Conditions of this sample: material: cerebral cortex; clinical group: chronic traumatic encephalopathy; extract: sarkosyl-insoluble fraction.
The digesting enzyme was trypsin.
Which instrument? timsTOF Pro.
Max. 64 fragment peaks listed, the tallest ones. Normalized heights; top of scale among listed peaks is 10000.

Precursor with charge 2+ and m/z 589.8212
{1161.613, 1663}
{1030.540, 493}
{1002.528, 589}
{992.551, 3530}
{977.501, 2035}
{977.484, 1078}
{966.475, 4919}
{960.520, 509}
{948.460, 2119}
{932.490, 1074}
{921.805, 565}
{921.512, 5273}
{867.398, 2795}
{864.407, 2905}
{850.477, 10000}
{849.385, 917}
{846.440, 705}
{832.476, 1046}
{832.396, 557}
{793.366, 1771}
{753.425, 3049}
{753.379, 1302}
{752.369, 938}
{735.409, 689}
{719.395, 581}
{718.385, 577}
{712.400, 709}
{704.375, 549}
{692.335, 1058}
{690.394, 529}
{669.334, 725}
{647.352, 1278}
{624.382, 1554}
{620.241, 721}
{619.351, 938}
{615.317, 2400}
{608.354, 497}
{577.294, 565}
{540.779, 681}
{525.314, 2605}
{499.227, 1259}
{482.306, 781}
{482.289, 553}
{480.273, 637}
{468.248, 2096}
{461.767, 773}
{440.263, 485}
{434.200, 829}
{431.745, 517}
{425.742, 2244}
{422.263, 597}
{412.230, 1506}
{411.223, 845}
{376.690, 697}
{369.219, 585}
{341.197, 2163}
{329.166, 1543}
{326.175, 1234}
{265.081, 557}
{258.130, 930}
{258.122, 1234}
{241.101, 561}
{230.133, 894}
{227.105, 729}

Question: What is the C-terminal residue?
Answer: The residue is lysine (K).

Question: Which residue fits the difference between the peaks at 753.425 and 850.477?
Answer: Taking the difference yields 97.052, in agreement with proline (P), residue mass 97.053.

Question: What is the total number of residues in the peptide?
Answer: 11 amino acid residues.

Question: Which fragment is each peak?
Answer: int(PE) at 227.105, b2 at 258.122, y3 at 341.197, y4 at 412.230, y8(2+) at 425.742, y5 at 525.314, y6 at 624.382, int(PEVIAH) at 647.352, y7-H2O at 735.409, y7 at 753.425, y8 at 850.477, y9 at 921.512, y10 at 992.551

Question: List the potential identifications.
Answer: WAAPEVIAHGK
Posterior probability: 0.99

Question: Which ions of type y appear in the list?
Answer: y3, y4, y5, y6, y7, y8, y9 and y10.

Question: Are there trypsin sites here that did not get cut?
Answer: Zero.